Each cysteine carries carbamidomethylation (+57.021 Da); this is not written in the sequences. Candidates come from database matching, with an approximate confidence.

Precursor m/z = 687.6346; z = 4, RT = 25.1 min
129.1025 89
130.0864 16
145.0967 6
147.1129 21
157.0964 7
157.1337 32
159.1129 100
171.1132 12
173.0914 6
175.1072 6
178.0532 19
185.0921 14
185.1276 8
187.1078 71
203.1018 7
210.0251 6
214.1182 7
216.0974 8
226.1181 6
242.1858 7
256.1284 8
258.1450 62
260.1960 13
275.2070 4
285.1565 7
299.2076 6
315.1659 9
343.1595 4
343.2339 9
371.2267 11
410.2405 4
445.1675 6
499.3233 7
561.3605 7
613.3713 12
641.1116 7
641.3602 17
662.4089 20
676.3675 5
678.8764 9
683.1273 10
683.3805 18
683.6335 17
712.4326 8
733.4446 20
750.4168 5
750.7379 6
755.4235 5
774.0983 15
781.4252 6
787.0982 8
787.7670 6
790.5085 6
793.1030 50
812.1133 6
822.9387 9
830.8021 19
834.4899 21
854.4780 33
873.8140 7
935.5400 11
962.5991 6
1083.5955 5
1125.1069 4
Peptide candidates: unidentified

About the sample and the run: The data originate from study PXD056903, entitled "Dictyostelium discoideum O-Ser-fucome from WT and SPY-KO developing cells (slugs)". Sample: Dictyostelium discoideum. The protease here was trypsin. The instrument was Q Exactive Plus, and the fragmentation method was HCD.